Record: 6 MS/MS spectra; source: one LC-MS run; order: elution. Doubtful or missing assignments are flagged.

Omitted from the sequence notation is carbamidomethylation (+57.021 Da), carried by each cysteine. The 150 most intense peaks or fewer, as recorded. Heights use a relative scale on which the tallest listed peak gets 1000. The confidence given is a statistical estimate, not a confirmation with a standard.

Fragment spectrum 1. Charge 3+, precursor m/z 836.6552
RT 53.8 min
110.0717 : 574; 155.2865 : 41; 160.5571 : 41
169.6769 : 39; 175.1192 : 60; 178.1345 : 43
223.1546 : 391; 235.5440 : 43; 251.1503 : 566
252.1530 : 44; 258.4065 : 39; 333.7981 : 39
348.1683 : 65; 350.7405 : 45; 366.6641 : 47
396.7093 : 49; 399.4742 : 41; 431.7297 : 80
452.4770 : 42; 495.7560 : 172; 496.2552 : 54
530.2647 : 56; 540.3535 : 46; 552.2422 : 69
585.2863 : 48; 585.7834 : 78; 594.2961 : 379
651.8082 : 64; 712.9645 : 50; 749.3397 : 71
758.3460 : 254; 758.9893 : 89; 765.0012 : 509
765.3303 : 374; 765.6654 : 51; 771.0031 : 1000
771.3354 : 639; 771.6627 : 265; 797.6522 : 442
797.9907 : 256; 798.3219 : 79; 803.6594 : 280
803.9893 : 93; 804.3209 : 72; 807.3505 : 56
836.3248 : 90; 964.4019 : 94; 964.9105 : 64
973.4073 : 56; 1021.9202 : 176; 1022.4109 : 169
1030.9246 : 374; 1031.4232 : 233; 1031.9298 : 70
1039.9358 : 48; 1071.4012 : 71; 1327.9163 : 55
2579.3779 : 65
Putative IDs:
1) HLDGEEDGSS[Phospho]DQS[Phospho]QASGTTGGRR as its M+1 isotope: 45%
2) HLDGEEDGS[Phospho]SDQS[Phospho]QASGTTGGRR as its M+1 isotope: 40%
Same sequence; the site is what is uncertain.
Protein: Melanoma-associated antigen D2 (MAGED2, Q9UNF1) | Location: 182-204 | Measured neutral mass: 2506.944 Da (M+1 peak)
Assignments (best match): y1 (175.1192); y9^2 (431.7297); y10^2 (495.7560); y20^2 (1071.4012); b2 (251.1503); b5 (552.2422); y11-98^2 (530.2647); y12-98^2 (594.2961); y13-98^2 (651.8082); b3-18 (348.1683); a2 (223.1546); parent-98^3 (803.6594); parent^3 (836.3248); imm(H) (110.0717); b2 13C (252.1530); y10^2 13C (496.2552); parent-98^3 13C (803.9893); parent-98^3 13C2 (804.3209)

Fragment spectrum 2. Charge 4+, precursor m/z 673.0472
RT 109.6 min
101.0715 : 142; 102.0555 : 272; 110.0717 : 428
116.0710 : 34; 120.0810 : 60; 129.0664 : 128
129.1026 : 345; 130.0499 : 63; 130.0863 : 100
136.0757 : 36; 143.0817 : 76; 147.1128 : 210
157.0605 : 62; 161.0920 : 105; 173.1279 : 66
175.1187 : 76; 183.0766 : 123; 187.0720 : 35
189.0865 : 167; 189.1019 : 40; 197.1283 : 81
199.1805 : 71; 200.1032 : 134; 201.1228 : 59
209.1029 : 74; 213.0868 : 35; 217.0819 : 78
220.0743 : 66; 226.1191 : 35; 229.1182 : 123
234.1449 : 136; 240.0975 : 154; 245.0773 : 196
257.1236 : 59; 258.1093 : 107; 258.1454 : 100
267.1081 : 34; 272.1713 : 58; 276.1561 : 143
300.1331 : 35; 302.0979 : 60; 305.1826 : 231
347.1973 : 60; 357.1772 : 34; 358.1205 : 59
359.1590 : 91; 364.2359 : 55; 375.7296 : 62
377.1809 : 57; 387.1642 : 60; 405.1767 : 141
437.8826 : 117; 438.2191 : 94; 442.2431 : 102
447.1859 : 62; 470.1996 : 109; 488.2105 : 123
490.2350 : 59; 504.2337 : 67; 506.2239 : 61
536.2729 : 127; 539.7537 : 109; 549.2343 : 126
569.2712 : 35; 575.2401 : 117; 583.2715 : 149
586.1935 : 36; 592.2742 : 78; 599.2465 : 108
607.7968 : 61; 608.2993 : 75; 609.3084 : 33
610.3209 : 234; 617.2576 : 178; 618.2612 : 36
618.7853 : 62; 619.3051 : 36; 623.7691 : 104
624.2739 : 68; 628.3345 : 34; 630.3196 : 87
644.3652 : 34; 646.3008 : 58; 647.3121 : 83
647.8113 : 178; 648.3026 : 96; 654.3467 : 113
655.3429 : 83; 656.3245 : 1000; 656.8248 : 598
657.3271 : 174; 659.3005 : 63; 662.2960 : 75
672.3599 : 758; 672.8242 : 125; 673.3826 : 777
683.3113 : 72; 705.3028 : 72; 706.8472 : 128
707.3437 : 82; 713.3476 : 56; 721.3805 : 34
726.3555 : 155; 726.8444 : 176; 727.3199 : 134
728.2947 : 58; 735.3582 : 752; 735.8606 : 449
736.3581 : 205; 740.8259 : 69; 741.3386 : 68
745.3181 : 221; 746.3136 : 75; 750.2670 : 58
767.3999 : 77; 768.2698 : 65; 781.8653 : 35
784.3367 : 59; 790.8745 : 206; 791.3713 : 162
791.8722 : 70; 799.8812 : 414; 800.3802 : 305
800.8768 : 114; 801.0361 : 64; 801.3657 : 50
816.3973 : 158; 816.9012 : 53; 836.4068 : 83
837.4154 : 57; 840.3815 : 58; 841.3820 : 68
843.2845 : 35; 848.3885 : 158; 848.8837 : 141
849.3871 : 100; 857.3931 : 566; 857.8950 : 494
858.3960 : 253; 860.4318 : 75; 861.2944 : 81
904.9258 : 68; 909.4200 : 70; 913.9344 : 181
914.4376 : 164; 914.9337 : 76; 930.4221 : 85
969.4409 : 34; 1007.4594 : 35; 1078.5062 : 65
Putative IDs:
1) TSS[Phospho]FTEQLDEGTPNRENASTHASK as its M+2 isotope: 80%
2) TSSFT[Phospho]EQLDEGTPNRENASTHASK as its M+2 isotope: 15%
3) TS[Phospho]SFTEQLDEGTPNRENASTHASK as its M+2 isotope: 5%
Same sequence; the site is what is uncertain.
Protein: Isoform 5 of Golgin subfamily A member 4 (GOLGA4, Q13439-5) | Location: 39-62 | Measured neutral mass: 2688.160 Da (M+2 peak)
Assignments (best match): y1 (147.1128); y2 (234.1449); y3 (305.1826); y4 (442.2431); y6 (630.3196); y11^2 (607.7968); y12^2 (656.3245); y12^3 (437.8826); y13^2 (706.8472); y14^2 (735.3582); y15^2 (799.8812); y16^2 (857.3931); y17^2 (913.9344); b2 (189.0865); b7 (861.2944); y1-18 (129.1026); y1-17 (130.0863); y12-18^2 (647.3121); y12-17^2 (647.8113); y14-18^2 (726.3555); y14-17^2 (726.8444); y15-18^2 (790.8745); y16-18^2 (848.3885); y17-18^2 (904.9258); b3-98 (258.1093); b4-98 (405.1767); b5-98 (506.2239); b5-18 (586.1935); b7-18 (843.2845); a2 (161.0920); EG internal (187.0720); LD-28 internal (201.1228); HA internal (209.1029); DE-28 internal (217.0819); LD internal (229.1182); DE internal (245.0773); DEG internal (302.0979); QLD internal (357.1772); TEQ internal (359.1590); imm(Q) (101.0715); imm(E) (102.0555); imm(H) (110.0717); imm(F) (120.0810); y12^3 13C (438.2191); y11^2 13C (608.2993); y12^2 13C (656.8248); y12^2 13C2 (657.3271); y13^2 13C (707.3437); y14^2 13C (735.8606); y14^2 13C2 (736.3581); y15-18^2 13C (791.3713); y15-18^2 13C2 (791.8722); y15^2 13C (800.3802); y15^2 13C2 (800.8768); y16-18^2 13C (848.8837); y16-18^2 13C2 (849.3871); y16^2 13C (857.8950); y16^2 13C2 (858.3960); y17^2 13C (914.4376); y17^2 13C2 (914.9337)

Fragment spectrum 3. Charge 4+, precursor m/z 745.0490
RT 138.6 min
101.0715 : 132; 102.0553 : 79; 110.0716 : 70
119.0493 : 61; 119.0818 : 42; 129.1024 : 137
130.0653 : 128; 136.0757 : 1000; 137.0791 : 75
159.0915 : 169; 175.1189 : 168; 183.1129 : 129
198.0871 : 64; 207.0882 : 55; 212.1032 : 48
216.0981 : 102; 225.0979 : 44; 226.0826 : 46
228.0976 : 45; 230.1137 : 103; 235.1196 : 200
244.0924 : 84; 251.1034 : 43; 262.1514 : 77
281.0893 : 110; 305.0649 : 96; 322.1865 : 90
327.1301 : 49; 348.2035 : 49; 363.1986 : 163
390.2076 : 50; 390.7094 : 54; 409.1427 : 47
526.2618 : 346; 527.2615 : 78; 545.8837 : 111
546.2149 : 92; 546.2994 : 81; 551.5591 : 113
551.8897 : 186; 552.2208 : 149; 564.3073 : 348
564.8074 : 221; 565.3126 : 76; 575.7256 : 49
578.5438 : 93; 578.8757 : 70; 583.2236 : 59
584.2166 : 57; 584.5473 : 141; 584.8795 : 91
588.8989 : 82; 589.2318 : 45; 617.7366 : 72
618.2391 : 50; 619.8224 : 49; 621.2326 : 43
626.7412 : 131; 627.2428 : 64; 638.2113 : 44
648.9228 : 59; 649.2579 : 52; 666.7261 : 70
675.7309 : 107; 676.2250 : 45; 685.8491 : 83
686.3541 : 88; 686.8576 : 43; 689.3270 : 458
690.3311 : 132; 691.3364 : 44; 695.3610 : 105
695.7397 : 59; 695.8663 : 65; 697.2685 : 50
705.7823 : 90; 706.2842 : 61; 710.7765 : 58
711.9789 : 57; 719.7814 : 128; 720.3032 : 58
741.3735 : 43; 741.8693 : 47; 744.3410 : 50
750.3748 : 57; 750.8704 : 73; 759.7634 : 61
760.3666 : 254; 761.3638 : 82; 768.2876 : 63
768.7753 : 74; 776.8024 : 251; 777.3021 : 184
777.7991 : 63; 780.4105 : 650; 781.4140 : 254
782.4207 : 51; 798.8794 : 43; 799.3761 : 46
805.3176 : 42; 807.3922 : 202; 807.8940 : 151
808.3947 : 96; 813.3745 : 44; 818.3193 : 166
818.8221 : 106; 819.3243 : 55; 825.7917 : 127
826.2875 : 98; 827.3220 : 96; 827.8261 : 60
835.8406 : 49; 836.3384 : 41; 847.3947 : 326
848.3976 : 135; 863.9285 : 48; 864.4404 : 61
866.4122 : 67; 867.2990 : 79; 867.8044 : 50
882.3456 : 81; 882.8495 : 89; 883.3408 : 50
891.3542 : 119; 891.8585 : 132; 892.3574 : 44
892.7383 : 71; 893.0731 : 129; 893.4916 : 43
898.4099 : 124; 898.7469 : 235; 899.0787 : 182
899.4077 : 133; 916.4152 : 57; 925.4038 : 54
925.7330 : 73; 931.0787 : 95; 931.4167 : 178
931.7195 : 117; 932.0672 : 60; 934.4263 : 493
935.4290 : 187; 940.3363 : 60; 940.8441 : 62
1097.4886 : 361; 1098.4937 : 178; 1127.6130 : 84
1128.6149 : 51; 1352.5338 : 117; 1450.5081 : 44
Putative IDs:
1) S[Phospho]HSDNDRPNCSWNTQYSSAYYTSR as its M+1 isotope: 60%
2) SHS[Phospho]DNDRPNCSWNTQYSSAYYTSR as its M+1 isotope: 35%
Same sequence; the site is what is uncertain.
Protein: Isoform 3 of Serine/arginine-rich splicing factor 10 (SRSF10, O75494-3) | Location: 158-181 | Measured neutral mass: 2976.167 Da (M+1 peak)
Assignments (best match): y1 (175.1189); y2 (262.1514); y3 (363.1986); y4 (526.2618); y5 (689.3270); y6 (760.3666); y7 (847.3947); y8 (934.4263); y9 (1097.4886); b2 (305.0649); b11^2 (675.7309); b12^2 (768.7753); b13^2 (825.7917); b14^3 (584.5473); b15^2 (940.3363); y8-18 (916.4152); b2-98 (207.0882); b4-98 (409.1427); b6-98 (638.2113); b10-98^2 (583.2236); b11-98^2 (626.7412); b11-18^2 (666.7261); b12-98^2 (719.7814); b12-18^2 (759.7634); b13-98^2 (776.8024); b14-98^2 (827.3220); b23-98^2 (1352.5338); parent-98^4 (720.3032); NT-18 internal (198.0871); PN internal (212.1032); NT internal (216.0981); HS internal (225.0979); TQ internal (230.1137); YS internal (251.1034); imm(Q) (101.0715); imm(H) (110.0716); imm(Y) (136.0757); imm(W) (159.0915); imm(Y) 13C (137.0791); y4 13C (527.2615); b14^3 13C (584.8795); b11-98^2 13C (627.2428); y5 13C (690.3311); y5 13C2 (691.3364); y6 13C (761.3638); b13-98^2 13C (777.3021); b13-98^2 13C2 (777.7991); b13^2 13C (826.2875); b14-98^2 13C (827.8261); y7 13C (848.3976); y8 13C (935.4290); b15^2 13C (940.8441); y9 13C (1098.4937)

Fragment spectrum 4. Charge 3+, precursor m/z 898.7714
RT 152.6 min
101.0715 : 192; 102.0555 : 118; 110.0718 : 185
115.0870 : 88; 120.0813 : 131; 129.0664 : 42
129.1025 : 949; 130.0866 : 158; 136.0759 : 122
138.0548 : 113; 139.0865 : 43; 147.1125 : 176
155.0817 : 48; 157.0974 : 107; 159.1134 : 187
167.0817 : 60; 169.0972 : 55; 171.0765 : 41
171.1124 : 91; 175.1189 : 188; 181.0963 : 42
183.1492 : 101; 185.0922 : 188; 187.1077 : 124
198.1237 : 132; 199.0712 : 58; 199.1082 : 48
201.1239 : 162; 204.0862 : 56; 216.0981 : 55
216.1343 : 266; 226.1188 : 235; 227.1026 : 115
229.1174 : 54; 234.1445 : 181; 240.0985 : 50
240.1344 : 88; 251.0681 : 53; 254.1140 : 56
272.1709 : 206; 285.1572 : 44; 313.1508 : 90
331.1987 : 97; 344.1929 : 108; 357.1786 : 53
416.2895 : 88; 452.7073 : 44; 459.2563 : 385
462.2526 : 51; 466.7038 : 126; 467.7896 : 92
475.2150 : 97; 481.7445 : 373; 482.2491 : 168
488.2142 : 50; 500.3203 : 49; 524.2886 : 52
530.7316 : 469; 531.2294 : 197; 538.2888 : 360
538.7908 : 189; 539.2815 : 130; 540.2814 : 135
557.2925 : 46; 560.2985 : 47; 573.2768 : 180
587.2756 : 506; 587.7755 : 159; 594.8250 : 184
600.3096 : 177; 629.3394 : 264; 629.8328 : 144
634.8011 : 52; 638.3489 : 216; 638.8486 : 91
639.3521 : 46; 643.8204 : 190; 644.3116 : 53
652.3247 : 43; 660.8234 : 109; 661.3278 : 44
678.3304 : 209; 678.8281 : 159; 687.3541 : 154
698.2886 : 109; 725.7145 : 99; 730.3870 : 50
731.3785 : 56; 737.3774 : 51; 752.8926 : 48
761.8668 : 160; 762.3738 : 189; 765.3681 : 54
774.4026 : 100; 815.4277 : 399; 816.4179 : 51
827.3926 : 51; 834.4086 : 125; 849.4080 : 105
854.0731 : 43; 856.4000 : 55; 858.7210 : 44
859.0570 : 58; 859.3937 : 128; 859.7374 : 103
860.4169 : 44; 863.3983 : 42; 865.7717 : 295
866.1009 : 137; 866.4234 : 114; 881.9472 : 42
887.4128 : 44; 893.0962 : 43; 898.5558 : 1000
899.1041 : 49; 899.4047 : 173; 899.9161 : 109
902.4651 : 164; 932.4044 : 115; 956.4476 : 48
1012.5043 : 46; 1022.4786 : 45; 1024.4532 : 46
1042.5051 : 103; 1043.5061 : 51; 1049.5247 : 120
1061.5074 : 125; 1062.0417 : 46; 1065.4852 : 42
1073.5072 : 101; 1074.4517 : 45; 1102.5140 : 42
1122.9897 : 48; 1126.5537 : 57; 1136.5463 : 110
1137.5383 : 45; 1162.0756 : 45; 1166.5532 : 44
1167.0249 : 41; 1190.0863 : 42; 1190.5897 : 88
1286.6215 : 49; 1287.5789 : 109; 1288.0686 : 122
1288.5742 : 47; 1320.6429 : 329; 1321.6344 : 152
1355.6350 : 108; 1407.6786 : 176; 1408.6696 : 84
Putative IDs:
1) SVSTRS[Phospho]PHQLLSPSSFSPSATPSQK as its M+1 isotope: 45%
2) SVS[Phospho]TRSPHQLLSPSSFSPSATPSQK as its M+1 isotope: 30%
3) SVST[Phospho]RSPHQLLSPSSFSPSATPSQK as its M+1 isotope: 15%
4) S[Phospho]VSTRSPHQLLSPSSFSPSATPSQK as its M+1 isotope: 10%
Same sequence; the site is what is uncertain.
Protein: DNA polymerase alpha subunit B (POLA2, Q14181) | Location: 136-160 | Measured neutral mass: 2693.292 Da (M+1 peak)
Assignments (best match): y1 (147.1125); y4 (459.2563); y5 (560.2985); y8 (815.4277); y9 (902.4651); y10 (1049.5247); y11 (1136.5463); y13 (1320.6429); y13^2 (660.8234); y14 (1407.6786); b2 (187.1077); b6 (698.2886); b8 (932.4044); b8^2 (466.7038); b9^2 (530.7316); b10^2 (587.2756); b11 (1286.6215); b11^2 (643.8204); b22^2 (1166.5532); y1-18 (129.1025); y1-17 (130.0866); y3-18 (344.1929); y20-17^2 (1073.5072); b2-18 (169.0972); b4-18 (357.1786); b6-98 (600.3096); b9-98^2 (481.7445); b10-98^2 (538.2888); b11-98^2 (594.8250); b12-18 (1355.6350); b12-98^2 (638.3489); b12-18^2 (678.3304); b14-98^2 (730.3870); b16-18^2 (887.4128); a2 (159.1134); parent-98^3 (865.7717); SP-28 internal (157.0974); SP-18 internal (167.0817); TP-28 internal (171.1124); TP-18 internal (181.0963); SP internal (185.0922); TP internal (199.1082); LS internal (201.1239); SQ internal (216.0981); PSQ internal (313.1508); imm(Q) (101.0715); imm(H) (110.0718); imm(F) (120.0813); b9-98^2 13C (482.2491); b9^2 13C (531.2294); b10-98^2 13C (538.7908); b10^2 13C (587.7755); b12-98^2 13C (638.8486); b12-98^2 13C2 (639.3521); y13^2 13C (661.3278); b12-18^2 13C (678.8281); parent-98^3 13C (866.1009)

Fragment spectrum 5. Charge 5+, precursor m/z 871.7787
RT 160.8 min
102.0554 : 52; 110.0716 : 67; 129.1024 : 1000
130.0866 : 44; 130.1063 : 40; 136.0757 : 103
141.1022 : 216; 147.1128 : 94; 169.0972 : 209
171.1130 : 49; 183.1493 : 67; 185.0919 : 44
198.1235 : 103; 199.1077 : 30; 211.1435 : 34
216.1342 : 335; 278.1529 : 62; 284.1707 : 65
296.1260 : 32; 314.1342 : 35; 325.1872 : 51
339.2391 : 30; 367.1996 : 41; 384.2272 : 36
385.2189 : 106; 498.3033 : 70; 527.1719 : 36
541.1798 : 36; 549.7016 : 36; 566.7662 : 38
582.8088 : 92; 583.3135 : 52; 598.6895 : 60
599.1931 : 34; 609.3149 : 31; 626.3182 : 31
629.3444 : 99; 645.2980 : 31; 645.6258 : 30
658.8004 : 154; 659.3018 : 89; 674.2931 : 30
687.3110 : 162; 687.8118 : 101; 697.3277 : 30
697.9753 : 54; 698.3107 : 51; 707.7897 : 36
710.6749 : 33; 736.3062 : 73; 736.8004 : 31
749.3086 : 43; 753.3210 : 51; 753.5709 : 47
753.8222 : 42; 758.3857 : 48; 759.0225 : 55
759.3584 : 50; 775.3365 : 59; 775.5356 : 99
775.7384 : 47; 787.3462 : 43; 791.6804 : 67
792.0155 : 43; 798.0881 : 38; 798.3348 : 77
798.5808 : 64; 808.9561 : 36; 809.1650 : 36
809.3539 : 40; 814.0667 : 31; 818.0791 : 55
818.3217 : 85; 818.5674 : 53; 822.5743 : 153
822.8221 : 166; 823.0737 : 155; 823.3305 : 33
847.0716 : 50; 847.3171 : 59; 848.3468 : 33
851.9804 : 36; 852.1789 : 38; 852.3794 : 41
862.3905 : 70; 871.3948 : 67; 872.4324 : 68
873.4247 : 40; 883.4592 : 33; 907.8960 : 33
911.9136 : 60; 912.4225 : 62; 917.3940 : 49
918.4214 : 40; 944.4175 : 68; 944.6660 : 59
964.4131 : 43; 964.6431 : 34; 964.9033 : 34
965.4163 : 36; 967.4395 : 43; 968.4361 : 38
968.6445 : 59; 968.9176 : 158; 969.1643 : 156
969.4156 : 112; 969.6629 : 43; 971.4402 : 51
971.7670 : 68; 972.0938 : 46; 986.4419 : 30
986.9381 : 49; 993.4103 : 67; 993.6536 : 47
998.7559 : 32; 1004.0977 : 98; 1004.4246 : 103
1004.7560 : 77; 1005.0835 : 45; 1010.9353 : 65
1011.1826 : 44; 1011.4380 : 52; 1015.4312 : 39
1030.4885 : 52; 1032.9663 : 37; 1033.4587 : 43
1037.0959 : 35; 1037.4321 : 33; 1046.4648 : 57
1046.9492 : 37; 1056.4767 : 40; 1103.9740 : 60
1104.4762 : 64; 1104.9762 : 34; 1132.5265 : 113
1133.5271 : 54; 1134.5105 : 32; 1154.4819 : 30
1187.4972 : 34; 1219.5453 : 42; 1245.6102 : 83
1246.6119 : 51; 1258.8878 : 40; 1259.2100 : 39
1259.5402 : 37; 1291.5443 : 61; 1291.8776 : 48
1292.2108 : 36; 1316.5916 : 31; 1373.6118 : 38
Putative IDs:
1) SKPAPSESAGYGIPLKDGDEKT[Phospho]DEEAEGPYS[Phospho]DNEMLTHK as its M+2 isotope: 90%
Elemental formula: C178H276N46O75P2S | Protein: Receptor expression-enhancing protein 3 (REEP3, Q6NUK4) | Location: 180-218 | Measured neutral mass: 4353.857 Da (M+2 peak)
Assignments: y1 (147.1128); y2 (284.1707); y3 (385.2189); y4 (498.3033); y5 (629.3444); y6 (758.3857); y11^2 (707.7897); y12^2 (736.3062); b2 (216.1342); b4 (384.2272); b12 (1132.5265); b12^2 (566.7662); b13 (1245.6102); y1-18 (129.1024); y1-17 (130.0866); y9-98 (1056.4767); y10-98 (1219.5453); y11-98 (1316.5916); y11-98^2 (658.8004); y12-98 (1373.6118); y12-98^2 (687.3110); y14-98^2 (787.3462); b2-18 (198.1235); b2-17 (199.1077); b4-17 (367.1996); PSE-18 internal (296.1260); PSE internal (314.1342); PLK internal (339.2391); PLKDGD internal (626.3182); imm(E) (102.0554); imm(H) (110.0716); imm(Y) (136.0757); y1-18 13C (130.1063); y11-98^2 13C (659.3018); y12-98^2 13C (687.8118); b12 13C (1133.5271); b13 13C (1246.6119)

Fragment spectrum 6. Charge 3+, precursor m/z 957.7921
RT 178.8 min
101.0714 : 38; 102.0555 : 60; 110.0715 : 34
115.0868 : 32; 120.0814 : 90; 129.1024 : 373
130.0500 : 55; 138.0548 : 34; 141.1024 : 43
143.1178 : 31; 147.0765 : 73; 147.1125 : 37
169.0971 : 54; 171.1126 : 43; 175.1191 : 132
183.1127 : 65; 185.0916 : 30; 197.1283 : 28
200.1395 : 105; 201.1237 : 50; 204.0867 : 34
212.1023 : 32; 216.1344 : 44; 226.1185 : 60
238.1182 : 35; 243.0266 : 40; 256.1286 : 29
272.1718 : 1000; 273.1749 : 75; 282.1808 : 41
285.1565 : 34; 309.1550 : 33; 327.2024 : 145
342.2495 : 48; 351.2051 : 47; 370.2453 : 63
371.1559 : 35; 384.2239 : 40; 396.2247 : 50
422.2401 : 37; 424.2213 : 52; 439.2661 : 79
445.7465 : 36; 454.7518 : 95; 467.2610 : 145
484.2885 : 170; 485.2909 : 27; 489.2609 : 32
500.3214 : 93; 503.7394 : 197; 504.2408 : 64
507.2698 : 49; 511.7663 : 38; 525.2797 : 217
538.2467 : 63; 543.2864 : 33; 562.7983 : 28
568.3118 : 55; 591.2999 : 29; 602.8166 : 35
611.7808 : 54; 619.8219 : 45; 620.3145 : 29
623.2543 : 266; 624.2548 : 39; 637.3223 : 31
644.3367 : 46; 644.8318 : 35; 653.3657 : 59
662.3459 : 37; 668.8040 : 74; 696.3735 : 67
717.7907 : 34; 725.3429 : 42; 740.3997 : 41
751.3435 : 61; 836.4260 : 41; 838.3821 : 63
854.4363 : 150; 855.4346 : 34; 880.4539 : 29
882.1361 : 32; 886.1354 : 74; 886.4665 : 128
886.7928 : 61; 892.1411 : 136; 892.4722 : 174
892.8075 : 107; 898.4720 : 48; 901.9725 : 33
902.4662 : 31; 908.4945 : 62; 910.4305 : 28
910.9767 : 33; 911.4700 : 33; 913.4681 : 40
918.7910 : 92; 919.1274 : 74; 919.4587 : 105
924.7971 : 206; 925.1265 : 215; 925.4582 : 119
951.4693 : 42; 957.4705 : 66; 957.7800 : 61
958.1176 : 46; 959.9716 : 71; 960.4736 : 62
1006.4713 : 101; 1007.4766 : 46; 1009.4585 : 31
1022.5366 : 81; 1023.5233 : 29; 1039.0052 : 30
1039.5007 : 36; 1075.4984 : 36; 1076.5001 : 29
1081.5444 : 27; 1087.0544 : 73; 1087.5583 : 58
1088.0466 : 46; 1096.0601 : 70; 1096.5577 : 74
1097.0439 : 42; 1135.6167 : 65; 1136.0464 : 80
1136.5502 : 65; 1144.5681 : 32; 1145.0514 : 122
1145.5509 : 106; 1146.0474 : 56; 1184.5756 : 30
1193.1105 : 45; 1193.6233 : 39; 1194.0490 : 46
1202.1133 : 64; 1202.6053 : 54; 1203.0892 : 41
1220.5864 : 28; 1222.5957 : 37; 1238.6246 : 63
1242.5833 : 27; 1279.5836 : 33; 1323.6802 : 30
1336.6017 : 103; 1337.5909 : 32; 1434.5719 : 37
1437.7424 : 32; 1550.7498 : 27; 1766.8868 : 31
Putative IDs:
1) AKGLNPDGTPALSTLGGFS[Phospho]PASKPSS[Phospho]PR as its M+1 isotope: 95%
Elemental formula: C118H194N34O45P2 | Protein: Cyclin-L1 (CCNL1, Q9UK58) | Location: 317-344 | Measured neutral mass: 2870.354 Da (M+1 peak)
Assignments: y1 (175.1191); y2 (272.1718); y5 (623.2543); y6 (751.3435); y7 (838.3821); y9 (1006.4713); y9^2 (503.7394); y13 (1434.5719); y13^2 (717.7907); b2 (200.1395); b4 (370.2453); b5 (484.2885); b7 (696.3735); b9 (854.4363); b11^2 (511.7663); b12 (1135.6167); b12^2 (568.3118); b14 (1323.6802); b14^2 (662.3459); y5-98 (525.2797); y7-98 (740.3997); y9-98 (908.4945); y9-98^2 (454.7518); y10-98 (1075.4984); y10-98^2 (538.2467); y11-98^2 (611.7808); y12-98 (1279.5836); y13-98 (1336.6017); y13-98^2 (668.8040); y14-98^2 (725.3429); y15-98 (1550.7498); y19-98^2 (959.9716); y21-98^2 (1039.0052); y23-98^2 (1145.0514); b2-17 (183.1127); b5-17 (467.2610); b9-18 (836.4260); b13-18^2 (602.8166); a4 (342.2495); parent-98^3 (924.7971); PA-28 internal (141.1024); GL-28 internal (143.1178); PA internal (169.0971); GL internal (171.1126); PS internal (185.0916); LS internal (201.1237); NP internal (212.1023); SK internal (216.1344); GTP-18 internal (238.1182); GTP internal (256.1286); PAL internal (282.1808); GLN internal (285.1565); PDGT internal (371.1559); PASK internal (384.2239); imm(F) (120.0814); y2 13C (273.1749); b5 13C (485.2909); y9^2 13C (504.2408); y5 13C (624.2548); b9 13C (855.4346); parent-98^3 13C (925.1265); parent-98^3 13C2 (925.4582); y19-98^2 13C (960.4736); y9 13C (1007.4766); y21-98^2 13C (1039.5007); y10-98 13C (1076.5001); y23-98^2 13C (1145.5509); y23-98^2 13C2 (1146.0474)

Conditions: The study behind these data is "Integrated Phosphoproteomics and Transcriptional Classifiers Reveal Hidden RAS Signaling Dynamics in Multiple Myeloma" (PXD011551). The sample analysed here came from Homo sapiens. enzyme=trypsin. The spectra come from Q Exactive Plus, and fragmentation was by HCD.